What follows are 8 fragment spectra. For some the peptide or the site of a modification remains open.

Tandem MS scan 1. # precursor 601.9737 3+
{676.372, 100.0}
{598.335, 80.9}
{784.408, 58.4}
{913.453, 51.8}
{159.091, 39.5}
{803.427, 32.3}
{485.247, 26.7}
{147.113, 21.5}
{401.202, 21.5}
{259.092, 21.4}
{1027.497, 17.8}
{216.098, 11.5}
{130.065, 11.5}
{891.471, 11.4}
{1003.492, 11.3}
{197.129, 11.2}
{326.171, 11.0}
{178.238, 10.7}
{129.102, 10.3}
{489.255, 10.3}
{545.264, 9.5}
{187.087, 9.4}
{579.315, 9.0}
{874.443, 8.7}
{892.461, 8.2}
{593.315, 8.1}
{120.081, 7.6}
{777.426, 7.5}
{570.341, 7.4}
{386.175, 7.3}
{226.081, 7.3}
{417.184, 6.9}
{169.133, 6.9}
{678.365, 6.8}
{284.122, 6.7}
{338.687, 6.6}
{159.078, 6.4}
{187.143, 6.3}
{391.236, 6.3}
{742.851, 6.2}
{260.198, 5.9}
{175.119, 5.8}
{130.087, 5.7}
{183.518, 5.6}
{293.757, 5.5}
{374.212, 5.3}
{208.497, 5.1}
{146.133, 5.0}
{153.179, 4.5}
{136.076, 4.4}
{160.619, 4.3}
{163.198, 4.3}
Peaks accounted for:
mz,ion
147.113,y1
260.198,y2
391.236,y3
579.315,y5
676.372,y6
338.687,y6 2+
777.426,y7
891.471,y8
386.175,b3
485.247,b4
598.335,b5
784.408,b6
913.453,b7
1027.497,b8
129.102,y1-H2O
130.087,y1-NH3
374.212,y3-NH3
874.443,y8-NH3
1003.492,y9-NH3
216.098,internal NT
159.091,imm(W)
Interpretation: NDRVIWENTPSTMIK
Confidence: very high

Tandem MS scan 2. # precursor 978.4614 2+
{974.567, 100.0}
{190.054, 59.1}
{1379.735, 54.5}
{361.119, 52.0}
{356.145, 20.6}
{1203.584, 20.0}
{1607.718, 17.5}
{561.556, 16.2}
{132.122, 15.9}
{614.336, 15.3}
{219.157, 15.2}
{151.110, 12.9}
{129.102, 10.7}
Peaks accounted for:
mz,ion
974.567,y9
1379.735,y13
190.054,b1
361.119,b3
129.102,y1-H2O
Interpretation: (ac)-M(ox)NGSESGFNPAFNIATIK
Confidence: low

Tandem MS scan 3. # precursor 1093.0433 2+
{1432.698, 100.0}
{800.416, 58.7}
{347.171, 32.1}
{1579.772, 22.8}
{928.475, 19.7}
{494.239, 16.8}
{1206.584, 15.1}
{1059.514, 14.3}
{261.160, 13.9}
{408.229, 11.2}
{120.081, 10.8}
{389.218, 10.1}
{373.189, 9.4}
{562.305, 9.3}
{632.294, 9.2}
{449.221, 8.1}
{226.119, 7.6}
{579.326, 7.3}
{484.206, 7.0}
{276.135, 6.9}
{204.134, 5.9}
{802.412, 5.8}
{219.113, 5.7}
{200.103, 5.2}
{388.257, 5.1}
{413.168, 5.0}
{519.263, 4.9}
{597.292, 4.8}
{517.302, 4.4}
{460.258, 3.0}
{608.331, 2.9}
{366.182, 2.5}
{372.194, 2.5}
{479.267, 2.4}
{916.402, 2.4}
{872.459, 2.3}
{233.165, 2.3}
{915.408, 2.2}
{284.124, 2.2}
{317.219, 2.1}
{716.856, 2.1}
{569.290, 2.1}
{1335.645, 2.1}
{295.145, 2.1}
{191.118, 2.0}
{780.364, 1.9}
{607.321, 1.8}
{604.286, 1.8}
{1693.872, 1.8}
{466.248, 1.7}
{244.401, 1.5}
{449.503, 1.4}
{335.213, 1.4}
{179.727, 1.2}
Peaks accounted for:
mz,ion
204.134,y2
317.219,y3
388.257,y4
517.302,y5
800.416,y8
928.475,y10
1059.514,y11
1206.584,y12
219.113,b2
347.171,b3
494.239,b4
607.321,b5
191.118,a2
466.248,a4
579.326,a5
226.119,internal GAP
284.124,internal PAD
373.189,internal FPQ
389.218,internal QFL
408.229,internal FLF
413.168,internal PADE
460.258,internal AQFL
484.206,internal PADEA
597.292,internal PADEAL
120.081,imm(F)
Interpretation: FAQFLFPQFMGAPADEALGK
Confidence: very high

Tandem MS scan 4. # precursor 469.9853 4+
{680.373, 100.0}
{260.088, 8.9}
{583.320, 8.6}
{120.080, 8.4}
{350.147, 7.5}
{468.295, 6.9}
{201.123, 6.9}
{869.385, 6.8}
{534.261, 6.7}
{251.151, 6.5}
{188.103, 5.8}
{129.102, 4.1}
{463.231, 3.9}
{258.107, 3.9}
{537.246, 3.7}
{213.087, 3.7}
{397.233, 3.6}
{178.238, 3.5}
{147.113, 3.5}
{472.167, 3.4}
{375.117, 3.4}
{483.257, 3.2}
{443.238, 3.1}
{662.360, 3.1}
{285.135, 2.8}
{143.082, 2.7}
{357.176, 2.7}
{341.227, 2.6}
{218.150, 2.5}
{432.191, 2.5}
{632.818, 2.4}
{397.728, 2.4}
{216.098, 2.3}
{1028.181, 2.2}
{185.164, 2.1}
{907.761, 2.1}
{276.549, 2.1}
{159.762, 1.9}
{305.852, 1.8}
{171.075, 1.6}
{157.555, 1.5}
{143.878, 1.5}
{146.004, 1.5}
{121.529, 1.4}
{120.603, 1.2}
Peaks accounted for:
mz,ion
147.113,y1
218.150,y2
468.295,y4
583.320,y5
680.373,y6
397.233,y7 2+
483.257,y9 2+
632.818,y12 2+
216.098,b2
129.102,y1-H2O
201.123,y2-NH3
662.360,y6-H2O
188.103,a2
213.087,internal PD
251.151,internal LH
260.088,internal DSG
285.135,internal HF
350.147,internal PDH
375.117,internal DSGD
463.231,internal IPDH
472.167,internal PDSGD
120.080,imm(F)
Interpretation: NTLHFPDSGDIPDHLAK
Confidence: very high

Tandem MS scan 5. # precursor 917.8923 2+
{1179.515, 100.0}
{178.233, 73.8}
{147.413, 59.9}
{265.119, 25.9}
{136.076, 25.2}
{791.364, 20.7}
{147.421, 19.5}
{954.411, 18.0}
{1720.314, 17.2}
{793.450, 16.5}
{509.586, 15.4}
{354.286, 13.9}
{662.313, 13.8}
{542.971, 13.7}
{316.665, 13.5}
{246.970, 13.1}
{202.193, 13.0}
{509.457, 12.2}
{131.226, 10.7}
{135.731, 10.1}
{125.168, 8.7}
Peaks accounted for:
mz,ion
662.313,y6
791.364,y7
954.411,y8
1179.515,y10
136.076,imm(Y)
Interpretation: FTYEDPQYEGENSQK
Confidence: high

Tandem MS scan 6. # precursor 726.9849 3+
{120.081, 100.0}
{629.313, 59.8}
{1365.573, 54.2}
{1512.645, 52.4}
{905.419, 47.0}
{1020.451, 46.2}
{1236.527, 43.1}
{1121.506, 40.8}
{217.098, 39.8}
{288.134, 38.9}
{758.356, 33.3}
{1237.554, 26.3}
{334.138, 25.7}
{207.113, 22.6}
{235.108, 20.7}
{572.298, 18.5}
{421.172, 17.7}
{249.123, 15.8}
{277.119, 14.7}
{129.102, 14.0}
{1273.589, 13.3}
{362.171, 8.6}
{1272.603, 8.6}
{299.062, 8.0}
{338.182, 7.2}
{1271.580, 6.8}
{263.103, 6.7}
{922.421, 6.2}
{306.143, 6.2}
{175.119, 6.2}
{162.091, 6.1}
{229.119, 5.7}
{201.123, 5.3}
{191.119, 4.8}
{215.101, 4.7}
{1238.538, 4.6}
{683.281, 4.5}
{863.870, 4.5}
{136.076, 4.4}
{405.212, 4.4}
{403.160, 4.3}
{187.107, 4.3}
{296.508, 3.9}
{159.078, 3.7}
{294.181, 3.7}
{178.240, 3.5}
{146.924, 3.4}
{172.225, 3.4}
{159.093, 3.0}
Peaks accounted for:
mz,ion
175.119,y1
338.182,y2
572.298,y4
629.313,y5
758.356,y6
905.419,y7
1020.451,y8
1121.506,y9
1236.527,y10
1365.573,y11
683.281,y11 2+
1512.645,y12
863.870,y14 2+
235.108,b2
306.143,b3
217.098,b2-H2O
288.134,b3-H2O
207.113,a2
159.078,internal SA
187.107,internal DV-CO
215.101,internal DV
249.123,internal FE-CO
263.103,internal FD
277.119,internal FE
334.138,internal AFD
362.171,internal FDV
421.172,internal SAFD
120.081,imm(F)
136.076,imm(Y)
Interpretation: FSAFDVFEDTDFEGPHYR
Confidence: very high

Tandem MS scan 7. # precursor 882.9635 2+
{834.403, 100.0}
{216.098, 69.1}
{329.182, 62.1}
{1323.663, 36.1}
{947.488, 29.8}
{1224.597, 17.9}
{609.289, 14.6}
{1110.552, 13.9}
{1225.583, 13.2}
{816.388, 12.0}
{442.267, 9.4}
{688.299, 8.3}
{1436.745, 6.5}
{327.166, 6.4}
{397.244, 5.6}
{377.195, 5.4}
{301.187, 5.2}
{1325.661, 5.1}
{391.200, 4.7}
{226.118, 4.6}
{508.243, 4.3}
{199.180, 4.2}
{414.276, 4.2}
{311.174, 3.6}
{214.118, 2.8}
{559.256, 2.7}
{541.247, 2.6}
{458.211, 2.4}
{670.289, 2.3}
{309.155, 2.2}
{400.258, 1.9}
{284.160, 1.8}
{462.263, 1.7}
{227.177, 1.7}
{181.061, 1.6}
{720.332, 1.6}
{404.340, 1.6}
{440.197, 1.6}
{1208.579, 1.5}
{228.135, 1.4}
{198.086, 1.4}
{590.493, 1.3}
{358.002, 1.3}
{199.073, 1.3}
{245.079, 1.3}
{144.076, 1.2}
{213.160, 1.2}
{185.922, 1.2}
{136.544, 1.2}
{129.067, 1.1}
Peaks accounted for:
mz,ion
508.243,y4
609.289,y5
834.403,y7
947.488,y8
1110.552,y9
1224.597,y10
1323.663,y11
1436.745,y12
216.098,b2
329.182,b3
442.267,b4
816.388,y7-H2O
198.086,b2-H2O
199.073,b2-NH3
311.174,b3-H2O
301.187,a3
199.180,internal LI-CO
213.160,internal IV
214.118,internal VN
226.118,internal PQ
227.177,internal LI
228.135,internal NL
309.155,internal PQT-H2O
327.166,internal PQT
391.200,internal NYL
559.256,internal PQTMT
688.299,internal PQTMTE
Interpretation: TNLIVNYLPQTMTEK
Confidence: very high

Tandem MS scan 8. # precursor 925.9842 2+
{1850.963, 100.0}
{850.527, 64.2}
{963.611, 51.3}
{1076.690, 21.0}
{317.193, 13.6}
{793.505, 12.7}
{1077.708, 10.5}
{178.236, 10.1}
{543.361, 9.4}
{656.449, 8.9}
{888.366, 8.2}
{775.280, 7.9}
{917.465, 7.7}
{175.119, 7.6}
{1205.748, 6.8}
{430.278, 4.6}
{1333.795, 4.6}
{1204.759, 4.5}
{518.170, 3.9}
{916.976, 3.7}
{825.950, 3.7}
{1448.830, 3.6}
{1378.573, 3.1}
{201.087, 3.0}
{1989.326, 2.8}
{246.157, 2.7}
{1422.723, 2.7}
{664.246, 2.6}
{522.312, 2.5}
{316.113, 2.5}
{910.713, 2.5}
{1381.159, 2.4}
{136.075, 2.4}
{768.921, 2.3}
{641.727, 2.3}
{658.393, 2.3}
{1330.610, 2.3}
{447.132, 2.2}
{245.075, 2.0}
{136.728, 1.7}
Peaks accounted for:
mz,ion
175.119,y1
246.157,y2
317.193,y3
430.278,y4
543.361,y5
656.449,y6
793.505,y7
850.527,y8
963.611,y9
1076.690,y10
1204.759,y11
1333.795,y12
1448.830,y13
825.950,y15 2+
201.087,b2
316.113,b3
518.170,b5
775.280,b7
888.366,b8
658.393,y12-H2O 2+
916.976,parent-H2O 2+
917.465,parent-NH3 2+
1850.963,parent
245.075,internal ED
Interpretation: AEDSDEQLLGHLLIAAR
Confidence: very high

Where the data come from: The study's record names Spodoptera frugiperda and Trichoplusia ni. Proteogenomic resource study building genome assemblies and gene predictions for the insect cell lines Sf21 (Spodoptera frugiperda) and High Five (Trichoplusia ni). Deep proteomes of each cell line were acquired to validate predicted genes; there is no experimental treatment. Cell pellets lysed by sonication in RapiGest, reduced/alkylated, TCA precipitated, LysC/trypsin digested, HLB desalted, offline high-pH RP fractionation into 10 pooled fractions; nanoLC-MS/MS DDA HCD on Orbitrap Fusion Lumos. The sample was digested using trypsin. Where isotope peaks gave a fragment's charge, it was converted to its singly charged m/z.